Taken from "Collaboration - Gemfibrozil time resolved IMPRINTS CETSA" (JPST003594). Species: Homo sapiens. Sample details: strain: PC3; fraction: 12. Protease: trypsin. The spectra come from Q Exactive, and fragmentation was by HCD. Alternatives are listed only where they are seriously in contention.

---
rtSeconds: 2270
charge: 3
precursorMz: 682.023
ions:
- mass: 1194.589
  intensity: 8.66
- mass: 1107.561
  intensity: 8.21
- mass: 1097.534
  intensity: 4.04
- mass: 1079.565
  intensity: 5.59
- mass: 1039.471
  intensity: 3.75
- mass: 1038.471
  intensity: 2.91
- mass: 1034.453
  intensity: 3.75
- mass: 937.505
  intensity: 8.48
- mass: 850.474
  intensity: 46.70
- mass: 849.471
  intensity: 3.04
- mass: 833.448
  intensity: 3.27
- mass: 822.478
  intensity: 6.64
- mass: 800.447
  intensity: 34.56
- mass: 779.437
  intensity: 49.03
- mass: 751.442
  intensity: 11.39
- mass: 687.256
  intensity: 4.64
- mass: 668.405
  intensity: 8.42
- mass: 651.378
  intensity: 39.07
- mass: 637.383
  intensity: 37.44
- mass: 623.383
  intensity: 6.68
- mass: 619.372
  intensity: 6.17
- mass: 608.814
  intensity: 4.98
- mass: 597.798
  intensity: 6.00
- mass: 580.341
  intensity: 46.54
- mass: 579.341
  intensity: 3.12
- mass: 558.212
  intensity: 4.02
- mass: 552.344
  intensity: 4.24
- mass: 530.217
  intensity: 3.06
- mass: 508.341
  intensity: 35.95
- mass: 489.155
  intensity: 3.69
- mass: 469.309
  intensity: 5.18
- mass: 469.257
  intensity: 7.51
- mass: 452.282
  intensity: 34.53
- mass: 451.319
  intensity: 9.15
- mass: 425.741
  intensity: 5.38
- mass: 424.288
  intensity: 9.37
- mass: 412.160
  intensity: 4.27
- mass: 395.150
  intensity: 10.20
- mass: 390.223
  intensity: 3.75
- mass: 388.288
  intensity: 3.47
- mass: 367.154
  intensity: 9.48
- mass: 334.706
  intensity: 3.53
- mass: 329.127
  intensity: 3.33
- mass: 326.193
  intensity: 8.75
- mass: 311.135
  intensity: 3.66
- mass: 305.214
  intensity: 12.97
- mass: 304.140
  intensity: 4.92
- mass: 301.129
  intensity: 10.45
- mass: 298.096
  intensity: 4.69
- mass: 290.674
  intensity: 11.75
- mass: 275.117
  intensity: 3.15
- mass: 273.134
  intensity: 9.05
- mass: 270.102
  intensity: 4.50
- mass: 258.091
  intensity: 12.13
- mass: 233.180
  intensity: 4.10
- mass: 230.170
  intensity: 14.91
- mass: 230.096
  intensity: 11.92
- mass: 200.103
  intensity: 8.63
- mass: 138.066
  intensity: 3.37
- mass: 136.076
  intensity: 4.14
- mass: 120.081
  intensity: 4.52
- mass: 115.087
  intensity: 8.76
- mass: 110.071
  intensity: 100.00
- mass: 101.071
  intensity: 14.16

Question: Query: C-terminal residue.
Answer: Lysine, i.e. K.

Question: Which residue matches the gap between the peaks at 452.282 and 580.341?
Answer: A difference of 128.059 is observed; it matches glutamine (Q), residue mass 128.059.

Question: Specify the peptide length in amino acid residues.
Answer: A total of 12 residues.

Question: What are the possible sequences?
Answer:
  [TMTpro]-FQAQAPC[Carbamidomethyl]HYEGK[TMTpro] 99%

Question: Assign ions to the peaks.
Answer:
m/z 451.32: y1
m/z 508.34: y2
m/z 637.38: y3
m/z 800.45: y4
m/z 937.51: y5
m/z 469.26: y5^2
m/z 1097.53: y6
m/z 1194.59: y7
m/z 597.80: y7^2
m/z 452.28: b1
m/z 580.34: b2
m/z 651.38: b3
m/z 779.44: b4
m/z 850.47: b5
m/z 1107.56: b7
m/z 619.37: y3-H2O
m/z 833.45: b5-NH3
m/z 424.29: a1
m/z 552.34: a2
m/z 623.38: a3
m/z 751.44: a4
m/z 822.48: a5
m/z 1079.57: a7
m/z 200.10: internal QA
m/z 230.10: internal PC[Carbamidomethyl]-CO
m/z 258.09: internal PC[Carbamidomethyl]
m/z 270.10: internal C[Carbamidomethyl]H-CO
m/z 273.13: internal HY-CO
m/z 298.10: internal C[Carbamidomethyl]H
m/z 301.13: internal HY
m/z 329.13: internal APC[Carbamidomethyl]
m/z 395.15: internal PC[Carbamidomethyl]H
m/z 558.21: internal PC[Carbamidomethyl]HY
m/z 687.26: internal PC[Carbamidomethyl]HYE
m/z 101.07: immonium Q
m/z 110.07: immonium H
m/z 120.08: immonium F
m/z 136.08: immonium Y
m/z 305.21: whole tag

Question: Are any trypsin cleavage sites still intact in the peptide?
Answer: Missed sites: 0.